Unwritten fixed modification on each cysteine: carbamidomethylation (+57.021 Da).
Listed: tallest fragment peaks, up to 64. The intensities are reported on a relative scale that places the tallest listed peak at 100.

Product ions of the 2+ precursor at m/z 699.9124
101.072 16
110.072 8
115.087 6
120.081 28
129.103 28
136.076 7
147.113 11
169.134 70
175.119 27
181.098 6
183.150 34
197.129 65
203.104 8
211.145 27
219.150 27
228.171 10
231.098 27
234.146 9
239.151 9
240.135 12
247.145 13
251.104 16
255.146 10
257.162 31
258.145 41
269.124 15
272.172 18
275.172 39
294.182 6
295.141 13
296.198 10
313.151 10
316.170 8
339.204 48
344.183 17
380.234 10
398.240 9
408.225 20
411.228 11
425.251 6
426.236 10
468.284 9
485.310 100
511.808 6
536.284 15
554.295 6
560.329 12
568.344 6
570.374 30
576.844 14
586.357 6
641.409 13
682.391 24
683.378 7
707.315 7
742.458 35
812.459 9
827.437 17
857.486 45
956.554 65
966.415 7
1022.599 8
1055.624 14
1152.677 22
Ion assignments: 120.08: imm. F | 175.12: y1 | 219.15: a2 | 240.14: int(APA) | 247.15: b2 | 296.20: int(PVV) | 339.20: int(APAV) | 411.23: int(PVVD) | 425.25: b4-H2O | 570.37: y5 | 576.84: y11++ | 641.41: y6 | 742.46: y7 | 857.49: y8 | 956.55: y9 | 1055.62: y10 | 1152.68: y11
Suggested sequence: VFPVVDTAPAVKR (prob. 99%)
Mods: none; Precursor mass error: +5.1 ppm; Backbone bonds with an ion: 8 of 12; Species: Neurospora crassa; Residues the ladder does not order: V1-F2, P9-K12

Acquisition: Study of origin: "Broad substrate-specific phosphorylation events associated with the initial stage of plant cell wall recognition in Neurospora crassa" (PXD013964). Organism: Neurospora crassa. Conditions of this sample: strain: FGSC 2489; genotype: wild type; medium: Vogel's salts, pre-grown on 2% sucrose; treatment: D-xylose; dose: 2 mM; time: 2 minute. The proteins underwent trypsin digestion. Instrument of acquisition: Q Exactive.